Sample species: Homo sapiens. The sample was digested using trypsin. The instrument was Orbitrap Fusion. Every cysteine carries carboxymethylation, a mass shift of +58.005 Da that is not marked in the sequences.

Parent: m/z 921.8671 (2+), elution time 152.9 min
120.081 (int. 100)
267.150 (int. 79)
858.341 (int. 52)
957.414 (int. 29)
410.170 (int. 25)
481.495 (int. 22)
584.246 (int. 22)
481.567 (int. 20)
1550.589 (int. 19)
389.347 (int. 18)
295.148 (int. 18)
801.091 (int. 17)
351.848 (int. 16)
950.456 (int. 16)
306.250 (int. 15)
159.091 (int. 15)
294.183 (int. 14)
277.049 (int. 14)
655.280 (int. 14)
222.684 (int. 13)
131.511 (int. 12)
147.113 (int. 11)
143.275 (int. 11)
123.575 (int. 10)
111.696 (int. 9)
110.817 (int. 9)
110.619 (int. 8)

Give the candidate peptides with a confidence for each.
FFDCDSLVCLCEFK [very strong, 99%]

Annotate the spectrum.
{"y1 +K": 147.113, "y2 +F": 294.183, "y4 +CE": 584.246, "y6 +CL": 858.341, "y7 +V": 957.414, "b2 +FF": 295.148, "b3 +D": 410.170, "a2": 267.150, "int. DC": 277.049, "imm F": 120.081}

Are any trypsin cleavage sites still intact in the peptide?
Count: 0.